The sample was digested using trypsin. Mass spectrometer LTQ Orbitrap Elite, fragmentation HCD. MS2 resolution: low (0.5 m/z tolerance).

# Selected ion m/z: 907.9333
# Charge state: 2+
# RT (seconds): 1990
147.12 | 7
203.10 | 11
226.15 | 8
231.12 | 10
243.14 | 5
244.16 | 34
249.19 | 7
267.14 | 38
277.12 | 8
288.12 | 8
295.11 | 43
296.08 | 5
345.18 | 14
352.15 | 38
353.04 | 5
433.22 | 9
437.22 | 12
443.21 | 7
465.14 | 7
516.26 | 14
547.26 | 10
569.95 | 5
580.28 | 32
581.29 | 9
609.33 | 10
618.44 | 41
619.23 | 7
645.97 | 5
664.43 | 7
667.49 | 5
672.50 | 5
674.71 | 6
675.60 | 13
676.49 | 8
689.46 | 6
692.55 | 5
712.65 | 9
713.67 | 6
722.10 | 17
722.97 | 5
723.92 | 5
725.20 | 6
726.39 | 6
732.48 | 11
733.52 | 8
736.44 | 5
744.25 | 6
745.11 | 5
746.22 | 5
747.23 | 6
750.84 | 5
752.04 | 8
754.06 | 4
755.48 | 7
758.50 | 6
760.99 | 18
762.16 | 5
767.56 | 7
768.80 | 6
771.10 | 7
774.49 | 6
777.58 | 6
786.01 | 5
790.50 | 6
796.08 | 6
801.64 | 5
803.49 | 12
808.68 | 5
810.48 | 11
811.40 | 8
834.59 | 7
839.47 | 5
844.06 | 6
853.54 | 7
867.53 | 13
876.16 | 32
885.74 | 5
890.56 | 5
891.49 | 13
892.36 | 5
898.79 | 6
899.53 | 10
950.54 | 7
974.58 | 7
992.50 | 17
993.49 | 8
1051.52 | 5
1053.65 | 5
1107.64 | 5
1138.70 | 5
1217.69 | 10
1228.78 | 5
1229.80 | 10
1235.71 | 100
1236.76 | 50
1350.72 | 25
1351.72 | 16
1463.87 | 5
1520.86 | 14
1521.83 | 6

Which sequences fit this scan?
1. M(+15.99)FGLDPSTFKQSDTPK (confidence 99%)

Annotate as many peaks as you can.
* 147.12 = y1
* 226.15 = y2-H2O
* 244.16 = y2
* 267.14 = a2
* 277.12 = b2-H2O
* 295.11 = b2
* 345.18 = y3
* 352.15 = b3
* 353.04 = b3 13C
* 437.22 = a4
* 443.21 = y4-NH3
* 465.14 = b4
* 547.26 = y5
* 569.95 = y10 2+
* 580.28 = b5
* 581.29 = b5 13C
* 609.33 = y11-H2O 2+
* 618.44 = y11 2+
* 732.48 = y13 2+
* 736.44 = a7
* 760.99 = y14 2+
* 803.49 = y7
* 834.59 = y15 2+
* 950.54 = y8
* 1051.52 = y9
* 1138.70 = y10
* 1217.69 = y11-H2O
* 1235.71 = y11
* 1236.76 = y11 13C
* 1350.72 = y12
* 1351.72 = y12 13C
* 1463.87 = y13
* 1520.86 = y14
* 1521.83 = y14 13C

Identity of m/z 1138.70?
The m/z 1138.70 peak is y10, meaning the last 10 residues (STFKQSDTPK), charge 1+.

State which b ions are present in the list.
b2, b3, b4 and b5.